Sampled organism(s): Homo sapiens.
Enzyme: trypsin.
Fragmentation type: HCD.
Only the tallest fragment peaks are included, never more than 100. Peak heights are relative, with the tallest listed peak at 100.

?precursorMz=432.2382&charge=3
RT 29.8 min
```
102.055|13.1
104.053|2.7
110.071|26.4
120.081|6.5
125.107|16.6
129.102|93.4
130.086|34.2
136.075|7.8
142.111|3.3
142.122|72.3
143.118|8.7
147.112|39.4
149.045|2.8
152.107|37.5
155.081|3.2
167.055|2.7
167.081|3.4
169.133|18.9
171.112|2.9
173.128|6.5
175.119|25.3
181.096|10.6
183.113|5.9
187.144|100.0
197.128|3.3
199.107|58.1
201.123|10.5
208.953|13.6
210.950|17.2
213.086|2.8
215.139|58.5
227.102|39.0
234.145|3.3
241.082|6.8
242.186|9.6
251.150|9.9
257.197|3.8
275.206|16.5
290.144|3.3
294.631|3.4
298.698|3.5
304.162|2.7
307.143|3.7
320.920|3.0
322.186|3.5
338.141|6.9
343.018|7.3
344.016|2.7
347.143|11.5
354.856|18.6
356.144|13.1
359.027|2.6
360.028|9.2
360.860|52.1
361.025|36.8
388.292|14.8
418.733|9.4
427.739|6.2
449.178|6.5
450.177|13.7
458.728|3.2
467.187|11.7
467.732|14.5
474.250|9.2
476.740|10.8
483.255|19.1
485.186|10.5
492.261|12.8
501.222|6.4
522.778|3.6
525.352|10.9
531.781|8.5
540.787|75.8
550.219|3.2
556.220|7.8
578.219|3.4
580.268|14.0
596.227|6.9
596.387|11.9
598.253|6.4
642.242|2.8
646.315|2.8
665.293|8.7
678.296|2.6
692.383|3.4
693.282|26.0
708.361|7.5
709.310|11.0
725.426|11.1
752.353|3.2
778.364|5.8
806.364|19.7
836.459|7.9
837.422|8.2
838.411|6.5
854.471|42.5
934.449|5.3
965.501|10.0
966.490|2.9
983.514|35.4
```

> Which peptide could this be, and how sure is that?
LTPEEEAHLKK
Certainty: almost certain, 99%

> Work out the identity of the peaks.
E immonium = 102.055, H immonium = 110.071, y1-H2O = 129.102, y1-NH3 = 130.086, y1 = 147.112, a2 = 187.144, b2-H2O = 197.128, b2 = 215.139, y2-H2O = 257.197, y2 = 275.206, y5++ = 298.698, int AHL = 322.186, int PEE = 356.144, y9+++ = 360.860, y3 = 388.292, y7-H2O++ = 418.733, y7++ = 427.739, int EEAH = 467.187, y8-H2O++ = 483.255, int PEEE = 485.186, y8++ = 492.261, y4 = 525.352, y9-H2O++ = 531.781, y9++ = 540.787, int PEEEA = 556.220, y5 = 596.387, int PEEEAH = 693.282, y6 = 725.426, y7-H2O = 836.459, y7 = 854.471, y8-H2O = 965.501, y8-NH3 = 966.490, y8 = 983.514